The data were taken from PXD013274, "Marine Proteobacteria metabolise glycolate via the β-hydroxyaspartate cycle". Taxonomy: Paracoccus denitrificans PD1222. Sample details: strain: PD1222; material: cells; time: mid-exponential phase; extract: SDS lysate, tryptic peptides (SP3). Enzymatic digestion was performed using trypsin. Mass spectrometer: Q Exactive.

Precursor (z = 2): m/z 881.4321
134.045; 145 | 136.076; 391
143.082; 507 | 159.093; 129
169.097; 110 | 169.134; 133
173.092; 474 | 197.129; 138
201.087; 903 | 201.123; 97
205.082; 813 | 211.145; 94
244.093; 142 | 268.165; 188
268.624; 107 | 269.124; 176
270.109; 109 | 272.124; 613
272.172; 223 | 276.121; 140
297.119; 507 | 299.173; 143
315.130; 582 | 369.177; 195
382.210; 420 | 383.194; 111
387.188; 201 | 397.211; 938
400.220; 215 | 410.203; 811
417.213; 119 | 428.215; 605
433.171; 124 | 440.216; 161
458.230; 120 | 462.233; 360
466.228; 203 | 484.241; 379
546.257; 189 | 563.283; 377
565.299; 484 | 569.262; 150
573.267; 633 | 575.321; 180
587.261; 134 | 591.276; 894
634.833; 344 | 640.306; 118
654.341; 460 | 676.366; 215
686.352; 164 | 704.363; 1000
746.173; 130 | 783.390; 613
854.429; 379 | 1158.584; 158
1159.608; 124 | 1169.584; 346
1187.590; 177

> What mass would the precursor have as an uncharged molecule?
The expression (m/z − 1.00728) × 2 evaluates to 1760.850 Da.

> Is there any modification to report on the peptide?
No, none to report.

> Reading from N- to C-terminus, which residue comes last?
D (aspartate).

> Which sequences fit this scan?
EGGALYLPVAESVAEAAD [almost certain]

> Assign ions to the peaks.
134.045 y1 +D
205.082 y2 +A
276.121 y3 +A
244.093 b3 +EGG
315.130 b4 +A
428.215 b5 +L
591.276 b6 +Y
704.363 b7 +L
1187.590 b12
297.119 b4-H2O
410.203 b5-H2O
573.267 b6-H2O
686.352 b7-H2O
1169.584 b12-H2O
400.220 a5
563.283 a6
676.366 a7
1159.608 a12
143.082 internal AA
169.134 internal PV-CO
173.092 internal AE-CO
197.129 internal PV
201.087 internal AE
211.145 internal LP
268.165 internal PVA
272.124 internal AEA
299.173 internal GGAL
387.188 internal VAES
397.211 internal PVAE
484.241 internal PVAES
136.076 Imm-Y

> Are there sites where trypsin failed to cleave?
There are none.

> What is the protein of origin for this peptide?
Phosphomethylpyrimidine synthase (thiC, A1B684), residues 582 to 599.

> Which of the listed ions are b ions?
b3, b4, b5, b6, b7 and b12.